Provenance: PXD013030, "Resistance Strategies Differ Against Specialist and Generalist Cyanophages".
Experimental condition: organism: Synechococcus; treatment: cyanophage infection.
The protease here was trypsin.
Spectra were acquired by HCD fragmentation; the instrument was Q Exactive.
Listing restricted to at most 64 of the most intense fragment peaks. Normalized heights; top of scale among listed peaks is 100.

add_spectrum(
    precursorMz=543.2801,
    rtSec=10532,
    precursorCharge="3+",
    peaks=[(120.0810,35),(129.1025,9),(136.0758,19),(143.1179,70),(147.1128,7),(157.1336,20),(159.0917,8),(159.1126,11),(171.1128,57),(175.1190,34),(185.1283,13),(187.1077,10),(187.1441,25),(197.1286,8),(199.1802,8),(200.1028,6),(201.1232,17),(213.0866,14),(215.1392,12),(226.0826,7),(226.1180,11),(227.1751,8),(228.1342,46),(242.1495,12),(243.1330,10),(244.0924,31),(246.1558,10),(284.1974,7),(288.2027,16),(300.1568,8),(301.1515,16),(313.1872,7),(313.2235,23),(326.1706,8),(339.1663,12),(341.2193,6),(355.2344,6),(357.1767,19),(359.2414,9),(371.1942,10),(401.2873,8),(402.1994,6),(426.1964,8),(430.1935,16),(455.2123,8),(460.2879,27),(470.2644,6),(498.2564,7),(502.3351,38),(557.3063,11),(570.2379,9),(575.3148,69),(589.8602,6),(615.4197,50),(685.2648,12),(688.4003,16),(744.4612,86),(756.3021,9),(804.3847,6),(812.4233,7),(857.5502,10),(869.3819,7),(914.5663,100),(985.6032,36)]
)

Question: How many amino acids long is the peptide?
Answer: 15 residues in total.

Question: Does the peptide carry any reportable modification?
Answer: No reportable modification.

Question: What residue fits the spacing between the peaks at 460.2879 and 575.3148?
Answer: It works out to 115.0269, which fits aspartate (D) (residue mass 115.0269).

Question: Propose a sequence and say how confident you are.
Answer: IAPDLEDDAIDTIAR
Confidence: near certain, 99%
Competing matches: none in contention

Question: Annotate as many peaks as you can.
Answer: 157.1336 [a2], 175.1190 [y1], 185.1283 [b2], 246.1558 [y2], 359.2414 [y3], 460.2879 [y4], 557.3063 [y5-18], 575.3148 [y5], 688.4003 [y6], 869.3819 [b8]